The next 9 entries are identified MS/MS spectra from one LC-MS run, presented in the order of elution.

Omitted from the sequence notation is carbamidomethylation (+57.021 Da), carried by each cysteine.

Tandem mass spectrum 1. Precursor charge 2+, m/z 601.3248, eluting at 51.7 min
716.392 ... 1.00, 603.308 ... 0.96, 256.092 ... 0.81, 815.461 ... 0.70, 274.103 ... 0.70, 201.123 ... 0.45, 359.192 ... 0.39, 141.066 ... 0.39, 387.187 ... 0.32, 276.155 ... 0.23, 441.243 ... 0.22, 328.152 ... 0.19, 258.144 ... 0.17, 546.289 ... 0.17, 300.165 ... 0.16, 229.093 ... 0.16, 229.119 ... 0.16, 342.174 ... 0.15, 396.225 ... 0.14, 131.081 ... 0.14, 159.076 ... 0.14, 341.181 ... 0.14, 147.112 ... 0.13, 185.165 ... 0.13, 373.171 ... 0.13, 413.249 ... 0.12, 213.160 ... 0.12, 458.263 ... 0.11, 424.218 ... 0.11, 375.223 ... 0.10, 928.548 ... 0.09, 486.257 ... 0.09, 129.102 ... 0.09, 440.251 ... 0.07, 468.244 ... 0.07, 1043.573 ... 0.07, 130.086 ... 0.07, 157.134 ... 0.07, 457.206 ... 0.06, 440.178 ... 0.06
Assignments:
147.11,y1
276.16,y2
375.22,y3
546.29,y5
603.31,y6
716.39,y7
815.46,y8
928.55,y9
1043.57,y10
159.08,b2
274.10,b3
387.19,b4
486.26,b5
129.10,y1-H2O
130.09,y1-NH3
258.14,y2-H2O
141.07,b2-H2O
256.09,b3-H2O
468.24,b5-H2O
131.08,a2
359.19,a4
458.26,a5
185.17,internal IV-CO
201.12,internal DI-CO
213.16,internal IV
229.09,internal GGN
229.12,internal DI
342.17,internal LGGN
First choice: GTDIVLGGNVEK [firm, 99%]

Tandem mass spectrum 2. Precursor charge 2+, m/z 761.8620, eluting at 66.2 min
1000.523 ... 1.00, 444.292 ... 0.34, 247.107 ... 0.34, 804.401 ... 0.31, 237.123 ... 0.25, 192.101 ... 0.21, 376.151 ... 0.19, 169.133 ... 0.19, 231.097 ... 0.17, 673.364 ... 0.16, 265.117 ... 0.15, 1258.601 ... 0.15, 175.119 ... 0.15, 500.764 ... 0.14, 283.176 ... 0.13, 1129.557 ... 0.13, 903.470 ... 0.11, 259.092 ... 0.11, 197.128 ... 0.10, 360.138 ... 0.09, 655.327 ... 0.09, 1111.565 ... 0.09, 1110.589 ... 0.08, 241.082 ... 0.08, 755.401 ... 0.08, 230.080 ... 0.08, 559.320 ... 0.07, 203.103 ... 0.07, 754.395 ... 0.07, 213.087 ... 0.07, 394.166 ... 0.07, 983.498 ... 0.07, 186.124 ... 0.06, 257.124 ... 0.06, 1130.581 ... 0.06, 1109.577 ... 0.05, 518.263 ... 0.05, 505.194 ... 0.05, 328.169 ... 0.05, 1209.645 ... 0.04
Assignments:
175.12,y1
444.29,y4
559.32,y5
673.36,y6
804.40,y7
903.47,y8
1000.52,y9
500.76,y9(2+)
1129.56,y10
1258.60,y11
265.12,b2
394.17,b3
983.50,y9-NH3
1111.57,y10-H2O
247.11,b2-H2O
376.15,b3-H2O
505.19,b4-H2O
237.12,a2
169.13,internal PV-CO
197.13,internal PV
203.10,internal TE-CO
213.09,internal TE-H2O
231.10,internal TE
241.08,internal EE-H2O
259.09,internal EE
328.17,internal PVM
360.14,internal TEE
First choice: YTEEPVMNDGVLR [firm, 99%]

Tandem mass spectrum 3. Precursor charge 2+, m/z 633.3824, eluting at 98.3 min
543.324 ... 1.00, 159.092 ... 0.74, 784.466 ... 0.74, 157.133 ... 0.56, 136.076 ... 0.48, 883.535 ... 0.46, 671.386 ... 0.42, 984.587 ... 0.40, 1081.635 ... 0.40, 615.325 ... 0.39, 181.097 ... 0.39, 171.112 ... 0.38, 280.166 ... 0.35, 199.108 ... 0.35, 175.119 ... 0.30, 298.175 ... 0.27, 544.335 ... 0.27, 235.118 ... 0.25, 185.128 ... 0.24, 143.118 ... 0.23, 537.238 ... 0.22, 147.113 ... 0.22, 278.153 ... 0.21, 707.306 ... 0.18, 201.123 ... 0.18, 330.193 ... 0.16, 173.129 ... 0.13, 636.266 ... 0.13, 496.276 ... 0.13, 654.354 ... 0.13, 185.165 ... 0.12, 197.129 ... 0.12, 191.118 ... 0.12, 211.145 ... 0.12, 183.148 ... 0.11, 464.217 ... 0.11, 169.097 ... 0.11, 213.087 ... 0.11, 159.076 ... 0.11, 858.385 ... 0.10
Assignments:
175.12,y1
543.32,y5
671.39,y6
784.47,y7
883.54,y8
984.59,y9
1081.64,y10
185.13,b2
654.35,y6-NH3
157.13,a2
159.08,internal TG
171.11,internal PT-CO
173.13,internal TV-CO
181.10,internal PT-H2O
183.15,internal LP-CO
199.11,internal PT
201.12,internal TV
211.15,internal LP
280.17,internal PTV-H2O
298.18,internal PTV
First choice: ALPTVLQPLTGR [firm, 99%]
Another precursor seems to contribute: HGLNDYTGWFAGDADMK [z=3] - y1 147.11, y2 278.15, y4 464.22, b5 537.24, y6 636.27, y7 707.31

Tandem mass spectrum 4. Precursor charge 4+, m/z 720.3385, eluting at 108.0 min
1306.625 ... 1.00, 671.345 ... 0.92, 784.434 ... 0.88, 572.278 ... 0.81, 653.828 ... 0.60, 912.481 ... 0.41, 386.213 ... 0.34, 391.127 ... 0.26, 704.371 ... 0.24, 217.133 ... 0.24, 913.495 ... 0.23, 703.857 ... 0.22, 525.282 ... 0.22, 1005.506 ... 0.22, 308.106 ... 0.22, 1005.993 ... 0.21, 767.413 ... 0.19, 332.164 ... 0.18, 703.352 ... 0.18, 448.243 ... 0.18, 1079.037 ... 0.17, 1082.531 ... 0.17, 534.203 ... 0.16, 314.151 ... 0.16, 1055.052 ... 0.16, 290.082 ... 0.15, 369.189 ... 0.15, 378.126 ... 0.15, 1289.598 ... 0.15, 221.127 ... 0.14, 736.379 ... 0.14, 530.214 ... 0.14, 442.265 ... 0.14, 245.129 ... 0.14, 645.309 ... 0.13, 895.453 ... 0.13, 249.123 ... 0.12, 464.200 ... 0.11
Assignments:
386.21,y3
572.28,y5
671.35,y6
784.43,y7
912.48,y8
525.28,y9(2+)
1306.63,y11
653.83,y11(2+)
703.35,y12(2+)
767.41,y13(2+)
1005.51,y17(2+)
1079.04,y18(2+)
332.16,b3
369.19,y3-NH3
249.12,y4-H2O(2+)
895.45,y8-NH3
448.24,y8-NH3(2+)
1289.60,y11-NH3
645.31,y11-NH3(2+)
314.15,b3-H2O
217.13,internal PF-CO
245.13,internal PF
290.08,internal CE
308.11,internal FC
391.13,internal CET
442.27,internal DVKV
534.20,internal PFCE
703.86,y12(2+) isotope
First choice: SPFCETFFDDVKVPCHQLVGEPNR [firm, 99%]

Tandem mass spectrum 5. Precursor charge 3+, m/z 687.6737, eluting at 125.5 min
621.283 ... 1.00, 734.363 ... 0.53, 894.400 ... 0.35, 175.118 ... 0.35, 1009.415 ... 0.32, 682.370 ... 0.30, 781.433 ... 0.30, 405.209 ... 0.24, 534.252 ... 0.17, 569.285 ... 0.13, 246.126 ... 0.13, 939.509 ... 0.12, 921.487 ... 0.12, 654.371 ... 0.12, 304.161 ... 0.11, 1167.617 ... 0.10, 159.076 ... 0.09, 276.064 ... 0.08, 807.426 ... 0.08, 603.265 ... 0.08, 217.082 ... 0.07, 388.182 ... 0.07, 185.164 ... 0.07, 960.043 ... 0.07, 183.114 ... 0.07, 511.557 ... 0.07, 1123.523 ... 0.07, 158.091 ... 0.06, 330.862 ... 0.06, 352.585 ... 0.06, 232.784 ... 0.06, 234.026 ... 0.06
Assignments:
175.12,y1
304.16,y2
405.21,y3
534.25,y4
621.28,y5
734.36,y6
894.40,y7
1009.42,y8
569.29,b6
682.37,b7
781.43,b8
939.51,b10
1167.62,b12
158.09,y1-NH3
388.18,y3-NH3
603.27,y5-H2O
921.49,b10-H2O
654.37,a7
159.08,internal GT
217.08,internal SE
276.06,internal DC
First choice: GGVFAHLVGTLDCLSETER [firm, 99%]

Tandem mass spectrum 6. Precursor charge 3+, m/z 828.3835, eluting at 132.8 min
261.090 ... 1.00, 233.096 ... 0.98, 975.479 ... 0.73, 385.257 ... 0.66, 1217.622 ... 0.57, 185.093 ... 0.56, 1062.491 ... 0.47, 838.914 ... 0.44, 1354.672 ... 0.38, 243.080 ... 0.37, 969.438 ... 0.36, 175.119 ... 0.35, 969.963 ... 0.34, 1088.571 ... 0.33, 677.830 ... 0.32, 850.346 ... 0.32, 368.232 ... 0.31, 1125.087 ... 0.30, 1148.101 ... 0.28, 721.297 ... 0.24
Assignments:
175.12,y1
385.26,y3
975.48,y8
1088.57,y9
1217.62,y10
1354.67,y11
677.83,y11(2+)
969.44,y16(2+)
1062.49,y17(2+)
261.09,b2
368.23,y3-NH3
243.08,b2-H2O
233.10,a2
First choice: EMVWFDTGYHEIFNEAEPLR [good, 90%]

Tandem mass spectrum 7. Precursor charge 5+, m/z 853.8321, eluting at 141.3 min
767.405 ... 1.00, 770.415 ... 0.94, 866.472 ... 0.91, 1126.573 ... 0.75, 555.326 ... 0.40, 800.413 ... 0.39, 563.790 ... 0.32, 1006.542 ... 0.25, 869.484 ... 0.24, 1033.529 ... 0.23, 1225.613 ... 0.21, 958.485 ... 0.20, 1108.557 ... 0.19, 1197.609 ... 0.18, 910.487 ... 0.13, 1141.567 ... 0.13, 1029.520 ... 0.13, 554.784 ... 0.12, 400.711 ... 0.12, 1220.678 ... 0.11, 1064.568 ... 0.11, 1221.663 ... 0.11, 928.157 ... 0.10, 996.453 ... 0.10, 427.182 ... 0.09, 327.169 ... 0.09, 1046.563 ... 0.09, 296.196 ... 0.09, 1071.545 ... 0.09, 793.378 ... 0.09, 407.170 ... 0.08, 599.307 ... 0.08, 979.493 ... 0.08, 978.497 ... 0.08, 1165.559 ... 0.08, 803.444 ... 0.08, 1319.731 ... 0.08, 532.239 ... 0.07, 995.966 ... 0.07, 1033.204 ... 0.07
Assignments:
800.41,y7
400.71,y7(2+)
958.49,y9
1029.52,y10
1126.57,y11
563.79,y11(2+)
1197.61,y12
599.31,y12(2+)
555.33,b5
767.41,b7
866.47,b8
1064.57,b10
978.50,b18(2+)
1141.57,b21(2+)
1225.61,b23(2+)
1108.56,y11-H2O
554.78,y11-H2O(2+)
1046.56,b10-H2O
327.17,internal PAGT
407.17,internal WYG
427.18,internal PDDV
532.24,internal PTFGE
First choice: RVEGLPDVPTFGEMGLKEPNDPAWYGLVAPAGTPDDVINK [good, 90%]

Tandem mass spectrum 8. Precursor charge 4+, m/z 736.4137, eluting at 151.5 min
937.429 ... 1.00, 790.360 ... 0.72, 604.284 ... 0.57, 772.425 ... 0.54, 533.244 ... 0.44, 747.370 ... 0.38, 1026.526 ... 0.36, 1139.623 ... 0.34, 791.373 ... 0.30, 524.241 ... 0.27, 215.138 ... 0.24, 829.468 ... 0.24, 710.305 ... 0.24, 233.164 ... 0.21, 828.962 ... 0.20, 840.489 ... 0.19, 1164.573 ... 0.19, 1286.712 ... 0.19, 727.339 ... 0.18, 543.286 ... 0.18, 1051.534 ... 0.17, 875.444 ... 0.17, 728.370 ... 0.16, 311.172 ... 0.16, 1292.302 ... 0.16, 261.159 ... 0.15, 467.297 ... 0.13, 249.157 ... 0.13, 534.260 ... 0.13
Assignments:
747.37,y6
772.43,y15(2+)
840.49,b8
1026.53,b10
1139.62,b11
1286.71,b12
828.96,b16(2+)
829.47,b16(2+) isotope
First choice: KLAEVIEGADIFLGLSAAGVLKPEM(ox)VQK [good, 90%]

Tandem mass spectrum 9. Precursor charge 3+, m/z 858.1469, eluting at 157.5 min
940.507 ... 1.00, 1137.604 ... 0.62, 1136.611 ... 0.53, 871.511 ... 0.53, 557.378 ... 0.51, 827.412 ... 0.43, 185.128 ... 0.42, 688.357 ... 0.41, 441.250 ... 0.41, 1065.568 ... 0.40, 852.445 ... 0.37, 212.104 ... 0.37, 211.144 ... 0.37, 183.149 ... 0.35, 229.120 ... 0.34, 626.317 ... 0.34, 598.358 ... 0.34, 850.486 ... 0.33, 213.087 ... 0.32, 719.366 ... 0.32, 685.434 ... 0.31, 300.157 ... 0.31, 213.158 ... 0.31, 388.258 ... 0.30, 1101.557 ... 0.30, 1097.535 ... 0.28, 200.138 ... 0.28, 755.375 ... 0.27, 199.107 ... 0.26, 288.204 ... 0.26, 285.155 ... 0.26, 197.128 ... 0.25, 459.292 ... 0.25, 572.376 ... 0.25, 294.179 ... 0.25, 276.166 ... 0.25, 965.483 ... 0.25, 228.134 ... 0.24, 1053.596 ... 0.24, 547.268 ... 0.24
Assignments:
388.26,y4
459.29,y5
572.38,y6
850.49,y8
1065.57,y10
1136.61,y11
185.13,b2
598.36,b6
940.51,b9
1053.60,b10
228.13,internal GGI
285.16,internal GGGI
300.16,internal LAD
1137.60,y11 isotope
First choice: ALADKVDNLIVGGGIANTFMLAAGLK [good, 90%]

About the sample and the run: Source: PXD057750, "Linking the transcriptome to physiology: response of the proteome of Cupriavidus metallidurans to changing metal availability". Species: Cupriavidus metallidurans CH34. Recorded for this sample: medium: Tris-buffered mineral salt medium with sodium gluconate. The protease here was trypsin. Spectra from Orbitrap Exploris 480, fragmentation method HCD.